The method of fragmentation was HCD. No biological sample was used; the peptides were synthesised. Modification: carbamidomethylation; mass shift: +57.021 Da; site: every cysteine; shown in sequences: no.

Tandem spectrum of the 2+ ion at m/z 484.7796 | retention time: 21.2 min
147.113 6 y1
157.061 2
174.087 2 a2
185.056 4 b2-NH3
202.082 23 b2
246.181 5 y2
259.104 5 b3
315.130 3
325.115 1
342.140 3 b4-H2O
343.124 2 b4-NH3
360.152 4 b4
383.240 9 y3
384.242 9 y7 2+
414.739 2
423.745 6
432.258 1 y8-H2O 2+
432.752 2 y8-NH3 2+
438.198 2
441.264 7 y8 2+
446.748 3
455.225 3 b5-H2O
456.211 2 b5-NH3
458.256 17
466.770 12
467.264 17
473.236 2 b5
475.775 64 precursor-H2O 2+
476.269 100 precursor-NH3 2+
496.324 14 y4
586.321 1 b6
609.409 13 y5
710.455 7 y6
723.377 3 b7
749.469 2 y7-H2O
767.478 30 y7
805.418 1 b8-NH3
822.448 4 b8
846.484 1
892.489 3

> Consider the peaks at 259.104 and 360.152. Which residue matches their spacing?
The residue mass of threonine (T) is 101.048, which matches the gap of 101.048.

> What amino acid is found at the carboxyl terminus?
That is lysine (K).

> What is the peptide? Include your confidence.
SNGTIIHVK 99%